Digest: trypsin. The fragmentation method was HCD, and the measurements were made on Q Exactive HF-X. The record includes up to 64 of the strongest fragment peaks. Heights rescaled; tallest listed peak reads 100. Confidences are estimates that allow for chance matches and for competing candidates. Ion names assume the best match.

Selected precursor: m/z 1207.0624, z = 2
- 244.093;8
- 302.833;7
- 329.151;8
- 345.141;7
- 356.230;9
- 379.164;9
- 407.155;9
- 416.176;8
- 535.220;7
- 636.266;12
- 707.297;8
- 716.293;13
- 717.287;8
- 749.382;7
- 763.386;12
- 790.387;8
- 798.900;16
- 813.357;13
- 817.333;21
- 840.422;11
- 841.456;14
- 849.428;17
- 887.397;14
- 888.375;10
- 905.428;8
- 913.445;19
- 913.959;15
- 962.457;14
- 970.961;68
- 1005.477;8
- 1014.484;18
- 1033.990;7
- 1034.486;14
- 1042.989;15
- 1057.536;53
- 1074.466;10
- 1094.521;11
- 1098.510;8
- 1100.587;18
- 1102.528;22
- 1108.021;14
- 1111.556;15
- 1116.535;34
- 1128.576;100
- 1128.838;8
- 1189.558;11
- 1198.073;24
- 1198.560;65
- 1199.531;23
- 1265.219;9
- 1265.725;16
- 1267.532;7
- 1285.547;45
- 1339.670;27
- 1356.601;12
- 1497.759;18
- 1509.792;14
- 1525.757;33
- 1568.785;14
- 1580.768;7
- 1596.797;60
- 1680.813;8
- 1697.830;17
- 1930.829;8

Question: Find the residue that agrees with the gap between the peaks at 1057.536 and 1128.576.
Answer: The two peaks differ by 71.040; this matches alanine (A), residue mass 71.037.

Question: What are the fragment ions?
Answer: 329.151: y2, 716.293: y6, 817.333: y7, 888.375: y8, 1074.466: y9, 1285.547: y11, 1356.601: y12, 356.230: b3, 841.456: b7, 1057.536: b9, 1128.576: b10, 1339.670: b12, 1525.757: b13, 763.386: b13²⁺, 1596.797: b14, 798.900: b14²⁺, 1697.830: b15, 849.428: b15²⁺, 913.445: b16²⁺, 970.961: b17²⁺, 1014.484: b18²⁺, 1042.989: b19²⁺, 1116.535: b20²⁺, 1267.532: y11-H2O, 1111.556: b10-NH3, 790.387: b14-NH3²⁺, 1680.813: b15-NH3, 840.422: b15-H2O²⁺, 962.457: b17-NH3²⁺, 1005.477: b18-H2O²⁺, 1033.990: b19-H2O²⁺, 1034.486: b19-NH3²⁺, 1108.021: b20-NH3²⁺, 1100.587: a10, 1497.759: a13, 1568.785: a14, 1198.073: precursor-H2O²⁺, 1198.560: precursor-NH3²⁺, 244.093: int QD, 345.141: int TQD, 407.155: int DSGF, 416.176: int ATQD

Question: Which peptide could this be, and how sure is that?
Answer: {"KLNQNSRSEAPNWATQDSGFY": "near certain, 99%"}

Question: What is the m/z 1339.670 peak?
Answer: Peak at m/z 1339.670, assigned b12: the first 12 residues (KLNQNSRSEAPN), charge 1+.

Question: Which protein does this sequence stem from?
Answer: Eukaryotic translation initiation factor 3 subunit E (Eif3e, P60229), residues 425 to 445.

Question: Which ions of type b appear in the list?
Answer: b3, b7, b9, b10, b12, b13, b14, b15, b16, b17, b18, b19 and b20.